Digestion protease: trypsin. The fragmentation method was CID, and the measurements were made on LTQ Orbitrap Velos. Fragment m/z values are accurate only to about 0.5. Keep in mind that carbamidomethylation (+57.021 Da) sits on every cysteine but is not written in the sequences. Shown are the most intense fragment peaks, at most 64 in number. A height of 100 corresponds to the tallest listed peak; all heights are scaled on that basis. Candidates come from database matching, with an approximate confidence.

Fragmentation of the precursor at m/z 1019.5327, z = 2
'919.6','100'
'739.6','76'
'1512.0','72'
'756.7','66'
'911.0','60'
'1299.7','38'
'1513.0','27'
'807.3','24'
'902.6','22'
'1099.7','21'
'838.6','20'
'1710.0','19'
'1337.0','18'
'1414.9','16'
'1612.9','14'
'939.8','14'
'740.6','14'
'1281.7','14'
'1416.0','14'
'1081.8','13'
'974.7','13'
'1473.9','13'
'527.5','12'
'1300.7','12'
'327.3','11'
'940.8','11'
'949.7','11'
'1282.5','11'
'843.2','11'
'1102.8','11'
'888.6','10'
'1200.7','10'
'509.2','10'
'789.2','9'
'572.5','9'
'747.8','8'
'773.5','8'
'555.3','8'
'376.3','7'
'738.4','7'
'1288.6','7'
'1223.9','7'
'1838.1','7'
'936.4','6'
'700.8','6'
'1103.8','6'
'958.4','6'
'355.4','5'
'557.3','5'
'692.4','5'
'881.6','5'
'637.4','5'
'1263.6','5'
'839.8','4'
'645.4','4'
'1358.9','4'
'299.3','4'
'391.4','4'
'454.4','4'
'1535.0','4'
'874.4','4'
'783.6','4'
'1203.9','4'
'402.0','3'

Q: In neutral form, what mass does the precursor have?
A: 2037.051 Da, i.e. (m/z − 1.00728) × 2.

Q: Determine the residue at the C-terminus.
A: R, arginine.

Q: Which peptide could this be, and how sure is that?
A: AEPQTPGPGTYTVPSLLGPR, 0.99

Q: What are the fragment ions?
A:
- b5-H2O, 509.2
- b5, 527.5
- y5, 555.3
- y7, 739.6
- y7 isotope, 740.6
- y15-H2O++, 747.8
- y15++, 756.7
- y16++, 807.3
- y8, 838.6
- y18++ or b10-NH3, 919.6
- b10, 936.4
- y9, 939.8
- b11-H2O, 1081.8
- b11, 1099.7
- y10, 1102.8
- y10 isotope, 1103.8
- b12, 1200.7
- y11, 1203.9
- b13-H2O, 1281.7
- b13, 1299.7
- b13 isotope, 1300.7
- y14, 1414.9
- y14 isotope, 1416.0
- y15, 1512.0
- y15 isotope, 1513.0
- y16, 1612.9
- b17, 1710.0
- y18, 1838.1

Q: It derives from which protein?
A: Ciliary microtubule associated protein 1B (CIMAP1B, F1RXT6), residues 134 to 153.

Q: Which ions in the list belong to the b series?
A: b5, b10, b11, b12, b13 and b17.